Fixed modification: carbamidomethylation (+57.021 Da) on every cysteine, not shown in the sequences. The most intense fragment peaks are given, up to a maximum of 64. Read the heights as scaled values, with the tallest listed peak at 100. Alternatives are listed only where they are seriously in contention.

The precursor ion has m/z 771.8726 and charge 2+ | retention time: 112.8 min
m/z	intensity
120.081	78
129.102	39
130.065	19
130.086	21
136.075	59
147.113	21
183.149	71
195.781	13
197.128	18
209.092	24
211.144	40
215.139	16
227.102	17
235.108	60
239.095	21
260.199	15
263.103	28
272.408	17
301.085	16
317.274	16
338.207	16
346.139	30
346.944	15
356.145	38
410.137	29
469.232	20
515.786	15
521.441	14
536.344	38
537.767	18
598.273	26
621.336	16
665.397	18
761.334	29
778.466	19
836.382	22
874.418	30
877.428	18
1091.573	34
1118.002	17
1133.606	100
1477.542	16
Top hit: DFM(ox)PEEIEYLLK
Estimated confidence: confident
Not ruled out: -
Mods: oxidation on M3; Error: -1.1 ppm; Share of listed intensity explained: 60%; Bond coverage: 7 of 11; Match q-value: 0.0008
Fragment ions: 147.113 is y1, 260.199 is y2, 536.344 is y4, 665.397 is y5, 778.466 is y6, 1133.606 is y9, 263.103 is b2, 410.137 is b3, 129.102 is y1-H2O, 130.086 is y1-NH3, 346.139 is b3-CH4SO, 235.108 is a2, 209.092 is internal-PE-H2O, 227.102 is internal-PE, 356.145 is internal-PEE, 469.232 is internal-PEEI, 598.273 is internal-PEEIE, 761.334 is internal-PEEIEY, 120.081 is imm. F, 136.075 is imm. Y

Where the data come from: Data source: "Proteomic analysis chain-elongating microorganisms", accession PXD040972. Recorded for this sample: organism: Clostridium kluyveri-dominated enrichment culture; material: cell pellet; medium: mineral medium. Proteolysis: trypsin. Acquisition: HCD on Q Exactive.